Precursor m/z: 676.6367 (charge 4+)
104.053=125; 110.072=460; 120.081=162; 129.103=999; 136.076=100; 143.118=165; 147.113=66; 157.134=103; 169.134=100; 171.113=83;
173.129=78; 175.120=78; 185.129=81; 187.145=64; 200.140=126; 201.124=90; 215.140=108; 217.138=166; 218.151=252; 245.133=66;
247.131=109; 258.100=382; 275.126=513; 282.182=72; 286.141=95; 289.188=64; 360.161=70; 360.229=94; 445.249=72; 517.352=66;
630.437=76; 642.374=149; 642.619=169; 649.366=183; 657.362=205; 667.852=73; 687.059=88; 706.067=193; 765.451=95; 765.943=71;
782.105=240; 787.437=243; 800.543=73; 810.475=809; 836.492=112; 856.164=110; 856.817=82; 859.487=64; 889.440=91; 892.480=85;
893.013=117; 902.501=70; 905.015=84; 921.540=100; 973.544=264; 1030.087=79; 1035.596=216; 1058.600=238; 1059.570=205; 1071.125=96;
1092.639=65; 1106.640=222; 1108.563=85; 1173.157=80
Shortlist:
1. HHPERPTALALRPVIDAALGLDAAKA, probability 90%
Mods: none
Intensity explained: 48%
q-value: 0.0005
Observed mass: 2702.518 Da
Order not fixed by the main ion series: P3-D16, L21-D22, K25-A26
Fragment ions:
104.053=125 <?>; 110.072=460 <immonium H>; 120.081=162 <?>; 129.103=999 <?>; 136.076=100 <?>; 143.118=165 <internal-LG-CO>; 147.113=66 <?>; 157.134=103 <internal-AL-CO>; 169.134=100 <?>; 171.113=83 <internal-LG>;
173.129=78 <?>; 175.120=78 <?>; 185.129=81 <internal-AL>; 187.145=64 <?>; 200.140=126 <y2-H2O>; 201.124=90 <y2-NH3>; 215.140=108 <?>; 217.138=166 <?>; 218.151=252 <y2>; 245.133=66 <?>;
247.131=109 <a2>; 258.100=382 <?>; 275.126=513 <b2>; 282.182=72 <?>; 286.141=95 <internal-GLD>; 289.188=64 <y3>; 360.161=70 <?>; 360.229=94 <y4>; 445.249=72 <?>; 517.352=66 <?>;
630.437=76 <?>; 642.374=149 <y25 4+>; 642.619=169 <y25 4+ isotope>; 649.366=183 <b18 3+>; 657.362=205 <?>; 667.852=73 <?>; 687.059=88 <b19 3+>; 706.067=193 <b20 3+>; 765.451=95 <?>; 765.943=71 <?>;
782.105=240 <b22 3+>; 787.437=243 <?>; 800.543=73 <?>; 810.475=809 <y24 3+>; 836.492=112 <?>; 856.164=110 <y25 3+>; 856.817=82 <?>; 859.487=64 <?>; 889.440=91 <?>; 892.480=85 <?>;
893.013=117 <?>; 902.501=70 <b16 2+>; 905.015=84 <?>; 921.540=100 <?>; 973.544=264 <b18 2+>; 1030.087=79 <b19 2+>; 1035.596=216 <?>; 1058.600=238 <b20 2+>; 1059.570=205 <?>; 1071.125=96 <?>;
1092.639=65 <?>; 1106.640=222 <?>; 1108.563=85 <?>; 1173.157=80 <?>

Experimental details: The study covers Nitratidesulfovibrio vulgaris str. Hildenborough and Methanococcus maripaludis S2. Conditions of this sample: material: whole cells; medium: CCMA medium, anaerobic, 37 °C; time: stationary phase. Digested with trypsin. The spectra come from Orbitrap Exploris 480, and fragmentation was by HCD.